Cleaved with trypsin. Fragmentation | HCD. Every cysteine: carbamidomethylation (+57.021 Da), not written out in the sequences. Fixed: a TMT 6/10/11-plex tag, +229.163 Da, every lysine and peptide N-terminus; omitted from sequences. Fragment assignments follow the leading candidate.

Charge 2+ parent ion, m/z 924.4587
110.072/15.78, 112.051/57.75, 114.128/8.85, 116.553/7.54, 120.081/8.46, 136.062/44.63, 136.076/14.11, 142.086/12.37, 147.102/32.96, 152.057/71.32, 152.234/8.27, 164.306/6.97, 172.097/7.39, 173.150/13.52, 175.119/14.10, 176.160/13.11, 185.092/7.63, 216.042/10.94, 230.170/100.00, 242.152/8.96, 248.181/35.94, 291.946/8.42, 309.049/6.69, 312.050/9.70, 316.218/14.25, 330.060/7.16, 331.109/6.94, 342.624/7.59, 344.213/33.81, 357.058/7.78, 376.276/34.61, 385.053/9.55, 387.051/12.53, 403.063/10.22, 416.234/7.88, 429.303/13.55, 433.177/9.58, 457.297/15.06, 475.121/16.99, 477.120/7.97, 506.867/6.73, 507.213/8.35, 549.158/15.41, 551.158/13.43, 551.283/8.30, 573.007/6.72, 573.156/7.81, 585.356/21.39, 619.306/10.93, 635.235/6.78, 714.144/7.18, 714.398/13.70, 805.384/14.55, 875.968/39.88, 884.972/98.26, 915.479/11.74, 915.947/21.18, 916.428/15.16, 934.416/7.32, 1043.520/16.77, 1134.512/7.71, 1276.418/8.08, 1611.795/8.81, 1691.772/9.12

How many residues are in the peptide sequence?
10 residues.

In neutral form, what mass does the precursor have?
In daltons, 1846.903, from (m/z − 1.00728) × 2.

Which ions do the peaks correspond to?
136.076: immonium Y | 216.042: immonium Y(ph) | 230.170: tag ion | 316.218: a1 | 344.213: b1 | 376.276: y1 | 429.303: a2 | 457.297: b2 | 585.356: b3 | 619.306: y2 | 714.398: b4 | 805.384: y3 | 915.947: prec-17^2 | 1043.520: b7 | 1134.512: y6

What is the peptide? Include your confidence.
NLQEAEEWY[Phospho]K
Estimated confidence: 99%

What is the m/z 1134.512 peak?
That's y6 at m/z 1134.512, in other words the last 6 residues (AEEWYK), charge 1+.

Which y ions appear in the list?
y1, y2, y3 and y6.